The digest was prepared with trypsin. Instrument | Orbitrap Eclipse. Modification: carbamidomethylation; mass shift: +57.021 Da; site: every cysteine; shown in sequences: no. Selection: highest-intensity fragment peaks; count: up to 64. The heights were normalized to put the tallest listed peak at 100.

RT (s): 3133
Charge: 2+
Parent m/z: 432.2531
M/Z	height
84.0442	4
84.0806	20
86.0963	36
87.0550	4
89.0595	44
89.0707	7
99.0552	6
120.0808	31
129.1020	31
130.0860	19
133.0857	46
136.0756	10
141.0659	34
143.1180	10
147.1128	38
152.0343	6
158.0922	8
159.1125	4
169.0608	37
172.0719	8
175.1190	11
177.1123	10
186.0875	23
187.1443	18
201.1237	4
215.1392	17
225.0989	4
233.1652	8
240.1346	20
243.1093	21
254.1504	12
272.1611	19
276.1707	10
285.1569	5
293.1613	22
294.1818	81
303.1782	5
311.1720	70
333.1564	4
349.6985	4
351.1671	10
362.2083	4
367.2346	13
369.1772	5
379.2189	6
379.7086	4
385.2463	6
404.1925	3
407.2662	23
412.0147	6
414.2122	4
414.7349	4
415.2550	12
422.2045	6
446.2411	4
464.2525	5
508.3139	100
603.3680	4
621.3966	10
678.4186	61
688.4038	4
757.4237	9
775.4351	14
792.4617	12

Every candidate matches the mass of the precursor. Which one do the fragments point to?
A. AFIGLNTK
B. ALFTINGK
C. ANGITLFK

(C)

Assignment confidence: 99%
Peak labels: 84.0806 is immonium K-NH3; 86.0963 is immonium L/I; 87.0550 is immonium N; 120.0808 is immonium F; 129.1020 is y1-H2O+; 130.0860 is y1-NH3+; 147.1128 is y1+; 158.0922 is a2+; 169.0608 is b2-NH3+; 172.0719 is int(NG); 186.0875 is b2+; 187.1443 is int(IT-CO); 215.1392 is int(IT); 225.0989 is b3-H2O+; 243.1093 is b3+; 254.1504 is int(GIT-H2O); 272.1611 is int(GIT); 276.1707 is y2-H2O+; 285.1569 is int(NGI); 294.1818 is y2+; 362.2083 is int(TLF); 385.2463 is int(GITL); 407.2662 is y3+; 508.3139 is y4+; 621.3966 is y5+; 678.4186 is y6+; 775.4351 is y7-NH3+; 792.4617 is y7+